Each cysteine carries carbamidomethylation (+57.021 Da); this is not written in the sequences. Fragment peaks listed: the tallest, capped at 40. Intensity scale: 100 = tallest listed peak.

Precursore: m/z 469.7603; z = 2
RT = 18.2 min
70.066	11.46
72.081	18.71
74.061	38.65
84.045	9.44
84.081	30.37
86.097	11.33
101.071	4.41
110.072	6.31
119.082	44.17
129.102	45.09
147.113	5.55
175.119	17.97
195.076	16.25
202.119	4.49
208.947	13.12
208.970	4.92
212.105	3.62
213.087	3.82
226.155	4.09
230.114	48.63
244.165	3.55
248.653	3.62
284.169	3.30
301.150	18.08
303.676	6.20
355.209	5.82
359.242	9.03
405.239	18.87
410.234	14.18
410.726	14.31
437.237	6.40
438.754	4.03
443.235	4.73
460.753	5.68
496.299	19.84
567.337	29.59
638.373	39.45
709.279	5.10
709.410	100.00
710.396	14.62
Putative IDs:
- TQAAAHALR | near certain, 99%
Elemental formula: C39H67N15O12; Bond coverage: 6 of 8; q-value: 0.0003; Observed mass: 937.506 Da; Residues the ladder does not order: T1-Q2, A7-L8
Annotated peaks: 74.061 is a1, 84.045 is immonium Q-NH3, 86.097 is immonium L/I, 101.071 is immonium Q, 110.072 is immonium H, 175.119 is y1, 202.119 is a2, 212.105 is b2-H2O, 213.087 is b2-NH3, 230.114 is b2, 248.653 is y4++, 284.169 is y5++, 301.150 is b3, 355.209 is y7++, 359.242 is y3, 410.726 is y8-NH3++, 460.753 is precursor-H2O++, 496.299 is y4, 567.337 is y5, 638.373 is y6, 709.410 is y7

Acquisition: Taxonomy: Burkholderia sp. H5.7(2011). Sample conditions: strain: SRS-46; genome: SAMN08567954; material: cells; treatment: uranyl nitrate; dose: 1000 µM uranium; time: 1 day; medium: 4 M medium with 0.04% yeast extract. Enzyme used for proteolysis: trypsin. Acquired on Q Exactive.